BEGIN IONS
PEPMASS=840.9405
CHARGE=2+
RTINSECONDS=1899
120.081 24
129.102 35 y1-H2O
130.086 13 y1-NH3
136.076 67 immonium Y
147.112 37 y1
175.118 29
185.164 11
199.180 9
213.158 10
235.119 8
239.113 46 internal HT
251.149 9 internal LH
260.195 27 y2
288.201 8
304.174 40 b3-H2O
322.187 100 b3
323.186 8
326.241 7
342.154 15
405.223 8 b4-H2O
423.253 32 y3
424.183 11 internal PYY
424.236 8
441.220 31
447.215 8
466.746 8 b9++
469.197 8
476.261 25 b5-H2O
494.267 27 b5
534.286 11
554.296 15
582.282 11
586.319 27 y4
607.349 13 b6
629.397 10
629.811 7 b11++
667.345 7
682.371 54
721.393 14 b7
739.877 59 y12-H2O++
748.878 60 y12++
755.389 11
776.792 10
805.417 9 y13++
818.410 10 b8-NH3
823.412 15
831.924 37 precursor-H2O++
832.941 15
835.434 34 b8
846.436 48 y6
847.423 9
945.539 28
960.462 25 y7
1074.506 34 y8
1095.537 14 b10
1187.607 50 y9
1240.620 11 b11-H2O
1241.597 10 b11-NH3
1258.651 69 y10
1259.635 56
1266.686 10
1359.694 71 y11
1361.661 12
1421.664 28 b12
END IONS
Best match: ALHTALNNPYYYLK, very strong
Modified residues: none
Chemical formula: C80H117N19O21
Bonds covered: 13 of 13
From protein: Origin recognition complex subunit 3 (ORC3, Q9UBD5)
Position in protein: 598-611

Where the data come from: Organism(s): Homo sapiens. Conditions of this sample: run type: fraction series; strain: MHCC97H; material: cells; health: hepatocellular carcinoma; method: Q Exactive, data-dependent LC-MS/MS; fraction: fraction 14. The technique used to fragment the peptides was HCD.